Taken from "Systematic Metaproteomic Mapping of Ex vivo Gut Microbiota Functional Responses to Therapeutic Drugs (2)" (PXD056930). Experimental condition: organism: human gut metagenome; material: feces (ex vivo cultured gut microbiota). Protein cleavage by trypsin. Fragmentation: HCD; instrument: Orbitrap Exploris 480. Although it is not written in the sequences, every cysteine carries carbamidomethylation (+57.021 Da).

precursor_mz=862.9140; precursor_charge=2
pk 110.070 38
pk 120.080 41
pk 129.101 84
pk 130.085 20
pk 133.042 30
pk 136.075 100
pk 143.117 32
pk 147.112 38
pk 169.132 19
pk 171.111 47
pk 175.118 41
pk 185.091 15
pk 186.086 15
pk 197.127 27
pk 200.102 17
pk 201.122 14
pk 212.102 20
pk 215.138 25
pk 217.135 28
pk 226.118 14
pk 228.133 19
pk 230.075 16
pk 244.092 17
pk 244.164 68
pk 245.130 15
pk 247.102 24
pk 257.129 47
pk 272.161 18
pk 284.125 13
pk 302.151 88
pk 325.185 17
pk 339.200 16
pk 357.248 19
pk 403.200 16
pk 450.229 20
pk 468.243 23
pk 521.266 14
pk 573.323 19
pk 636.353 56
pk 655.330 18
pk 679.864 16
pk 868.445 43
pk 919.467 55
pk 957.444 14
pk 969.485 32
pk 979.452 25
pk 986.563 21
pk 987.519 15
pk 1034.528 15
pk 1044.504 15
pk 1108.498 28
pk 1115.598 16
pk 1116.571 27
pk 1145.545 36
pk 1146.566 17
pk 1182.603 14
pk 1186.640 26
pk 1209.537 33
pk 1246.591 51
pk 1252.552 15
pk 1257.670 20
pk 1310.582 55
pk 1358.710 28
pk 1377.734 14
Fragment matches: 147.112 y1, 244.164 y2, 357.248 y3, 573.323 y5, 979.452 y8, 1108.498 y9, 1209.537 y10, 1310.582 y11, 171.111 b2, 302.151 b3, 129.101 y1-H2O, 130.085 y1-NH3, 1145.545 y10-CH4SO, 1246.591 y11-CH4SO, 143.117 a2, 133.042 imm(C(cam))
Rank 1: GLMITTECM(ox)VTDLPK
Confidence: 0.99
Formula: C72H125N17O25S3
Bonds covered: 10 of 14
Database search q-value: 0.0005
Measured neutral mass: 1723.813 Da
Order not shown by the fragments: G1-L2, C8-V10, T11-D12